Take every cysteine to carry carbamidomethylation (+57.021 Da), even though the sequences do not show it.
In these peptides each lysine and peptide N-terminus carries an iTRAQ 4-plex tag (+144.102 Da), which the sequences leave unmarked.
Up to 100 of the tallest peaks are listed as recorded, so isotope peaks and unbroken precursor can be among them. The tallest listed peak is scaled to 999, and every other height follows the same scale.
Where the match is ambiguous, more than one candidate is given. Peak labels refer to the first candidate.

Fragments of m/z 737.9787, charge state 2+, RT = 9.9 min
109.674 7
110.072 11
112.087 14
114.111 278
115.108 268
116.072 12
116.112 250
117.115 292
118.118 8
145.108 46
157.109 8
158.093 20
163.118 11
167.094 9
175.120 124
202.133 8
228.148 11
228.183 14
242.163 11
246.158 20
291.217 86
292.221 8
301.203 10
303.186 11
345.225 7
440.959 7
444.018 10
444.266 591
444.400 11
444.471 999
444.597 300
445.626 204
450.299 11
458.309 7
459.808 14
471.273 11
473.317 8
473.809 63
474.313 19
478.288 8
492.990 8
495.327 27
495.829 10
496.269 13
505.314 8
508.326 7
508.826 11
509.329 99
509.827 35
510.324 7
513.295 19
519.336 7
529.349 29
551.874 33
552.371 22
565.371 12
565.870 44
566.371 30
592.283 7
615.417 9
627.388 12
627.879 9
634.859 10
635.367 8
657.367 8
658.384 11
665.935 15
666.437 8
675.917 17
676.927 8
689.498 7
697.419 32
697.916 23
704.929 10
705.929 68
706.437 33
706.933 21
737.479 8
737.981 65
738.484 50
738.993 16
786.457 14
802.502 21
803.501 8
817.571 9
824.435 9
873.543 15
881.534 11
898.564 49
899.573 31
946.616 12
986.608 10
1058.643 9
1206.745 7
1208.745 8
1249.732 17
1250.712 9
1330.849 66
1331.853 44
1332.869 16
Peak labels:
imm R-17: 112.087
reporter: 114.111
reporter: 115.108
reporter: 116.112
reporter: 117.115
reporter isotope: 118.118
y1-18: 157.109
y1-17: 158.093
y1: 175.120
y2-18: 228.148
y2: 246.158
y3: 345.225
y4: 458.309
b4(2+): 473.809
b4(2+) isotope: 474.313
b5(2+): 509.329
b5(2+) isotope: 509.827
b5(2+) 2nd isotope: 510.324
y5: 529.349
b6(2+): 565.870
b6(2+) isotope: 566.371
precursor(2+): 737.981
precursor(2+) isotope: 738.484
y7: 786.457
b3: 817.571
b4: 946.616
y8: 1058.643
Peptide call: KKQEALVAR - highly likely
Molecular formula: C57[13C]9H119N18[15N]3O16 | Theoretical neutral mass: 1473.9357 Da | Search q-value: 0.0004 | Protein match: Spectrin alpha chain, non-erythrocytic 1 (SPTAN1, Q13813) | Protein positions: 757-765

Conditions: The sample under study is from Homo sapiens. Quantitative proteomics comparing a metastatic clone of the colorectal cancer cell line HCT116 with its non-metastatic parent clone. Samples were iTRAQ 4-plex labelled (metastatic: 116/117. Proteolytic enzyme: trypsin. Spectrometer: LTQ Orbitrap Velos.